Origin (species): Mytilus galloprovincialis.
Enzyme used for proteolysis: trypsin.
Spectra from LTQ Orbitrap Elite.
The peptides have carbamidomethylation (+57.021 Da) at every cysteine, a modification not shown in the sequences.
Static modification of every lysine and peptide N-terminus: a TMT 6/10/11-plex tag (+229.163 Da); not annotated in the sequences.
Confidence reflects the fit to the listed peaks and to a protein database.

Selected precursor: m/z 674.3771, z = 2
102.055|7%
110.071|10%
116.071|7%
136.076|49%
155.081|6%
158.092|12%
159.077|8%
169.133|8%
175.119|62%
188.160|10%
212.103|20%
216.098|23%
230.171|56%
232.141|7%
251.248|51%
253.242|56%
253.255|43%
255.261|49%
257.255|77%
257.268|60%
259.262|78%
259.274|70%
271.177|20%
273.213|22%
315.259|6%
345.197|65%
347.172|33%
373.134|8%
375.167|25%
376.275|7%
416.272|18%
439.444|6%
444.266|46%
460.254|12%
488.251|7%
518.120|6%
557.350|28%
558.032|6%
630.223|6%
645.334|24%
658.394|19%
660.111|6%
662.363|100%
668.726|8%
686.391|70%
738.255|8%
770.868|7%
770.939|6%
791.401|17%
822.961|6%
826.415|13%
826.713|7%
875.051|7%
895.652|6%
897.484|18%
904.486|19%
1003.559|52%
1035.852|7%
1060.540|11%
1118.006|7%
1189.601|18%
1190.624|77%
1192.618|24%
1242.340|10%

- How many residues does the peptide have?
  The peptide is 10 residues long.

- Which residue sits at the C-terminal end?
  Arginine, R.

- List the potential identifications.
  1. DVIEPGGYIR - confident, 99%

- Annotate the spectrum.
  102.055 [imm. E], 136.076 [imm. Y], 158.092 [y_1-NH3], 175.119 [y_1], 212.103 [internal-PGG], 230.171 [intact tag], 271.177 [y_2-NH3], 345.197 [b_1], 375.167 [internal-PGGY], 416.272 [a_2], 444.266 [b_2], 488.251 [internal-PGGYI], 557.350 [b_3], 645.334 [y_6-NH3], 658.394 [a_4], 662.363 [y_6], 686.391 [b_4], 791.401 [y_7], 897.484 [b_7], 904.486 [y_8], 1003.559 [y_9], 1060.540 [b_8]

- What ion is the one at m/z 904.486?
  The signal at m/z 904.486 is annotated y_8: the last 8 residues (IEPGGYIR), charge 1+.

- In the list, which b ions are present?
  b1, b2, b3, b4, b7 and b8.

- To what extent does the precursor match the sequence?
  Theory gives m/z 674.3771; the error is then 0.0 ppm.